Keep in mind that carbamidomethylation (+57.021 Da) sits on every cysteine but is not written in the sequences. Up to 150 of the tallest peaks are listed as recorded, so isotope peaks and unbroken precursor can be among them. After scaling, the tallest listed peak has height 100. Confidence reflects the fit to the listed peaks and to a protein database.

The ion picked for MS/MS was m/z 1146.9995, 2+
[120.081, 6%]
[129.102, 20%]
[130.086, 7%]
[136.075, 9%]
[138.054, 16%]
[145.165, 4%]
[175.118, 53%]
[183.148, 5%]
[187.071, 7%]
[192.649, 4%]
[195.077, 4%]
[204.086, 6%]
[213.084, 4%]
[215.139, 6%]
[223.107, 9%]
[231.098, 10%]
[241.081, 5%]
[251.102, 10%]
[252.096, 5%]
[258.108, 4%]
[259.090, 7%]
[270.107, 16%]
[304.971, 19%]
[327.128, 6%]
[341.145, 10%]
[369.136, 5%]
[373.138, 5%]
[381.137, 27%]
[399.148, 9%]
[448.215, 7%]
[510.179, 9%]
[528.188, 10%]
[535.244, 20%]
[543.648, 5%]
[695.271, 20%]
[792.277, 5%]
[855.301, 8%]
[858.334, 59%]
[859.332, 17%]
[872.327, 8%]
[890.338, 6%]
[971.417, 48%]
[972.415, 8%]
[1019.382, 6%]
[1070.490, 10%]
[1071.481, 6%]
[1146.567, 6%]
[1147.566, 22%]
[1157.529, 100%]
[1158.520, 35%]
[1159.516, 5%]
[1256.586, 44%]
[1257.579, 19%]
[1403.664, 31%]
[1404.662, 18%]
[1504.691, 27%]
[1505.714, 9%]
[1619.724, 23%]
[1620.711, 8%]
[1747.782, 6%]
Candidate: EGTEEQDTFVSVIYCSGTDR
Certainty: very strong
Chemical formula: C95H145N25O39S
Theoretical neutral mass: 2291.9852 Da
Share of listed intensity explained: 68%
Bonds covered: 14 of 19
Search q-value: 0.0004
Protein match: Dual E2 ubiquitin-conjugating enzyme/E3 ubiquitin-protein ligase BIRC6 (Birc6, O88738)
Peak assignments:
mz,ion
120.08,immonium F
136.08,immonium Y
175.12,y1
187.07,b2
213.08,int. TE-18
231.10,int. TE
241.08,int. EE-18
258.11,int. EQ
259.09,int. EE
270.11,b3-18
399.15,b4-18
448.22,y4
528.19,b5-18
535.24,y5
695.27,y6
858.33,y7
859.33,y7 M+1
872.33,b8-18
890.34,b8
971.42,y8
972.42,y8 M+1
1019.38,b9-18
1070.49,y9
1157.53,y10
1256.59,y11
1257.58,y11 M+1
1403.66,y12
1404.66,y12 M+1
1504.69,y13
1619.72,y14
1747.78,y15

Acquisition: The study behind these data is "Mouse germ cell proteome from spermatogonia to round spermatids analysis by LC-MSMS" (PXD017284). The sample originates from Mus musculus. Proteomic profiling of mouse male germ cells isolated at nine sub-stages of spermatogenesis, from spermatogonia through meiosis to round spermatids. Each sample's peptides were split into five high-pH fractions and each fraction was analysed three times. Conditions of this sample: material: male germ cells; fraction: fraction 1. The peptides result from digestion with trypsin. The peptide ions were fragmented by HCD; the mass spectrometer was Q Exactive HF.